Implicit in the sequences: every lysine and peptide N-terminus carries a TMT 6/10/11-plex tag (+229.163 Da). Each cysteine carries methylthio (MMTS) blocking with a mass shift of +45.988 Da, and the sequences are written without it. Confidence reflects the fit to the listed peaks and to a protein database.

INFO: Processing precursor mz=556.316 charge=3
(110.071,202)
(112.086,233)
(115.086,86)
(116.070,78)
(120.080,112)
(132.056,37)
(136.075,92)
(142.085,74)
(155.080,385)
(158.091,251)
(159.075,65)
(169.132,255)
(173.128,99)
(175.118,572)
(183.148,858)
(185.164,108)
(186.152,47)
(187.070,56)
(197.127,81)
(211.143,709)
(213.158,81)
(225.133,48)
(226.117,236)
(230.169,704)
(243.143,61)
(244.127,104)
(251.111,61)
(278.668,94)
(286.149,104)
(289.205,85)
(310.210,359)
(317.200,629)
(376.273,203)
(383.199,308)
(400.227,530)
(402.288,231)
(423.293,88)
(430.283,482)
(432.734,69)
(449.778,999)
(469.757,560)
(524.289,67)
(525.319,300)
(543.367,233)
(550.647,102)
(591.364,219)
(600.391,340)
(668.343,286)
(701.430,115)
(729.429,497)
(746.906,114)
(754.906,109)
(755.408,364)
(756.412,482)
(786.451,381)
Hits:
  SLLGEGPVERPGAR	99%
Elemental formula: C69[13C]4H124N21[15N]O22; Intensity explained: 55%; Bond coverage: 9 of 13; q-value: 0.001; Residues whose order the peaks leave open: P7-E9, P11-A13
Peak assignments: 112.086 (immonium R-17), 155.080 (GP internal), 158.091 (y1-17), 159.075 (GE-28 internal), 169.132 (PV-28 internal), 175.118 (y1), 187.070 (GE internal), 197.127 (PV internal), 226.117 (PGA internal), 230.169 (tag ion), 278.668 (y5^2+), 286.149 (y3-17), 289.205 (a1), 317.200 (b1), 383.199 (y4-17), 400.227 (y4), 402.288 (a2), 430.283 (b2), 432.734 (y8-17^2+), 469.757 (y9^2+), 543.367 (b3), 600.391 (b4), 668.343 (y6-17), 701.430 (a5), 729.429 (b5), 786.451 (b6)

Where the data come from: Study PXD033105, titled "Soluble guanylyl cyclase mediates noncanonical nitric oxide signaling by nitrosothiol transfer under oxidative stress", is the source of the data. The study's record names Mus musculus and Rattus norvegicus. The enzyme used for digestion was trypsin. Note that the instrument was Q Exactive HF.